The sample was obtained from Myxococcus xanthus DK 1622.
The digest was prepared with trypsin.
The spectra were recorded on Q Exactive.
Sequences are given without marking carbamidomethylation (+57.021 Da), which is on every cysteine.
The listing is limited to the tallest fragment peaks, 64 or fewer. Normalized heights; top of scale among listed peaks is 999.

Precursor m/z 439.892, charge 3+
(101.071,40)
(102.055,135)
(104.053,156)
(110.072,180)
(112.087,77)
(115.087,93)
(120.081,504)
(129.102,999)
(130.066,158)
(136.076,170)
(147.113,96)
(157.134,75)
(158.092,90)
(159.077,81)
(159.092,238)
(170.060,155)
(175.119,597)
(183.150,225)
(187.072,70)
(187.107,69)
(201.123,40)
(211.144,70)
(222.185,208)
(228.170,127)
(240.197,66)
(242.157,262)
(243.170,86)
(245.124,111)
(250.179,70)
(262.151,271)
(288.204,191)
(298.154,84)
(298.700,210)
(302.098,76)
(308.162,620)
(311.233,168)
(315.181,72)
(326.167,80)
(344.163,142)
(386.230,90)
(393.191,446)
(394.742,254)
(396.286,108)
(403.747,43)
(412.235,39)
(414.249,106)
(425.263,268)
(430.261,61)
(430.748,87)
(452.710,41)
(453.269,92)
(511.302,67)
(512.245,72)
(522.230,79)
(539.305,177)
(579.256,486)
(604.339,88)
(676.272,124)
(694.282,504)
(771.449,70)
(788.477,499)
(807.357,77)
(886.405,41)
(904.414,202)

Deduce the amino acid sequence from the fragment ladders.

The precursor, m/z 439.892 with charge state 3+, has neutral mass 1316.654 Da.

Reading the y ions from the C-terminus, with water plus a proton (19.018) as the start:
y1 175.119: +156.101 = R
y2 262.151: +87.032 = S
y3 393.191: +131.040 = M
y4 522.230: +129.039 = E
y5 579.256: +57.026 = G
y6 694.282: +115.026 = D
y7 807.357: +113.075 = L/I
y8 904.414: +97.057 = P
From the last y ion to the whole peptide (MH+): 413.25 = a gap, not read here

From the N-terminus, the b series, with one proton (1.007) as its origin:
b2 228.170: +227.163 = a gap that fits K + V (order open)
b3 414.249: +186.079 = W
b4 511.302: +97.053 = P

Result: [227.163]WPLDGEMSR, incomplete where a mass is shown. I and L are not distinguished.

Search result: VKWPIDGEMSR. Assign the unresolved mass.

VK accounts for the 227.163 gap (calc. 227.163).
Peptide mass: 1316.655 Da (calculated).

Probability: 0.99
Peaks accounted for: y1 (175.119); y6 (694.282); y5 (579.256); y3 (393.191); y2 (262.151); Imm-W (159.092); y8 (904.414); Imm-M (104.053); Imm-E (102.055); b2 (228.170); y6-18 (676.272); y2-17 (245.124); b3 (414.249); y1-17 (158.092); y4 (522.230); Imm-R-17 (112.087); y7 (807.357); DGE internal (302.098); b2-17 (211.144); b4 (511.302); y8-18 (886.405); y8^2 (452.710); KWP internal (412.235)